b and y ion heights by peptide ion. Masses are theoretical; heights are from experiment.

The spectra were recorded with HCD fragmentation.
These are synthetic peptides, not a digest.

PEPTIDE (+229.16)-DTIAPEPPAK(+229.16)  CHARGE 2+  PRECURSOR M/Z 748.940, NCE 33
* 345.197,16 <b1>
* 376.276,14 <y1>
* 446.245,25 <b2>
* 447.313,2 <y2>
* 544.366,11 <y3>
* 559.329,38 <b3>
* 630.366,64 <b4>
* 641.418,100 <y4>
* 727.419,5 <b5>
* 770.461,4 <y5>
* 856.461,28 <b6>
* 867.514,38 <y6>
* 938.551,15 <y7>
* 953.514,1 <b7>
* 1051.635,3 <y8>
* 1121.604,1 <b9>
* 1152.683,3 <y9>

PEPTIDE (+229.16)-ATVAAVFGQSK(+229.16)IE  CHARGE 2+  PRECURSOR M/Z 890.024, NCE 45
* 301.207,74 <b1>
* 402.255,100 <b2>
* 501.323,70 <b3>
* 572.361,95 <b4>
* 618.402,11 <y3>
* 643.398,78 <b5>
* 705.434,11 <y4>
* 742.466,23 <b6>
* 833.493,3 <y5>
* 889.534,5 <b7>
* 890.514,10 <y6>
* 946.556,3 <b8>
* 1037.583,5 <y7>
* 1074.615,2 <b9>
* 1136.651,1 <y8>
* 1161.646,1 <b10>
* 1207.688,1 <y9>

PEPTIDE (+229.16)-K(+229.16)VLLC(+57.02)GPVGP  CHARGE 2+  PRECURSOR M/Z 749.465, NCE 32
* 116.071,9 <y1>
* 173.092,21 <y2>
* 369.213,11 <y4>
* 426.235,7 <y5>
* 536.851,24 <b5^2+>
* 565.362,94 <b6^2+>
* 586.265,2 <y6>
* 587.428,10 <b1>
* 613.888,17 <b7^2+>
* 663.423,100 <b8^2+>
* 686.497,7 <b2>
* 691.933,56 <b9^2+>
* 799.581,14 <b3>
* 912.665,15 <b4>
* 1072.695,10 <b5>
* 1129.717,20 <b6>

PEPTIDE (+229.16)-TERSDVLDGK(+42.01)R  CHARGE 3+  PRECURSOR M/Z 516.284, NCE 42
* 175.119,68 <y1>
* 308.684,15 <b3^2+>
* 331.218,13 <b1>
* 345.224,5 <y2>
* 402.246,100 <y3>
* 409.714,84 <b5^2+>
* 459.248,11 <b6^2+>
* 460.260,15 <b2>
* 515.790,5 <b7^2+>
* 517.273,75 <y4>
* 573.304,17 <b8^2+>
* 601.814,5 <b9^2+>
* 630.357,17 <y5>
* 729.425,13 <y6>
* 818.421,4 <b5>

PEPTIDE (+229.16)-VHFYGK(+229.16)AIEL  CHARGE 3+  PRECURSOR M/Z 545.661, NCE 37
* 132.102,6 <y1>
* 233.652,27 <b2^2+>
* 261.145,2 <y2>
* 307.187,30 <b3^2+>
* 329.239,28 <b1>
* 374.229,1 <y3>
* 388.718,8 <b4^2+>
* 417.229,17 <b5^2+>
* 466.298,100 <b2>
* 595.858,16 <b6^2+>
* 613.366,16 <b3>
* 631.377,22 <b7^2+>
* 687.919,5 <b8^2+>
* 752.440,3 <b9^2+>
* 802.524,1 <y5>
* 859.545,7 <y6>
* 1022.608,3 <y7>